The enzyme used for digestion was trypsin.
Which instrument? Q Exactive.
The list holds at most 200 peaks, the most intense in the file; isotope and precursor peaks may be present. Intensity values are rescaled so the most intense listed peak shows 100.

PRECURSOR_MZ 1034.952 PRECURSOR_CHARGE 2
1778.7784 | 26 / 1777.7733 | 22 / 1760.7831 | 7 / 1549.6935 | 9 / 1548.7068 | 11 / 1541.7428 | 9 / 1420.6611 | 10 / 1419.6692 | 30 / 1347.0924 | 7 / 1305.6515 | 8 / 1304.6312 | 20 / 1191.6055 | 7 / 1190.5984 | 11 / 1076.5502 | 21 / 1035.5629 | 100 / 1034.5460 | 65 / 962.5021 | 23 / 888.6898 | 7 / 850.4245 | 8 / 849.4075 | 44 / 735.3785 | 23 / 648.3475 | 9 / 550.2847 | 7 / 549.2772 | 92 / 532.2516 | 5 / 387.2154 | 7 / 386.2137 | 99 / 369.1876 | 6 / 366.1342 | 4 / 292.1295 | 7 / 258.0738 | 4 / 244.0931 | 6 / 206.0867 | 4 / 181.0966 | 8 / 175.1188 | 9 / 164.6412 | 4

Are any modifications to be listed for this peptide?
None to report.

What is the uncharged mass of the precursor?
Result 2067.889 Da; calc: (m/z − 1.00728) × 2.

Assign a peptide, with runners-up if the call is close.
YQDNEDNNNINSVYPNR, confident

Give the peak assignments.
y1 175.1188; y3 386.2137; y4 549.2772; y5 648.3475; y6 735.3785; y8 962.5021; y9 1076.5502; y10 1190.5984; y11 1304.6312; y12 1419.6692; y13 1548.7068; y15 1777.7733; b2 292.1295; y3-NH3 369.1876; y4-NH3 532.2516; int(QD) 244.0931; y3 M+1 387.2154; y4 M+1 550.2847; y10 M+1 1191.6055; y12 M+1 1420.6611; y15 M+1 1778.7784

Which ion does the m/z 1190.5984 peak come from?
It is y10 at m/z 1190.5984: the last 10 residues (NNINSVYPNR), charge 1+.

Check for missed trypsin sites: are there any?
Zero.

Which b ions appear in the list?
b2.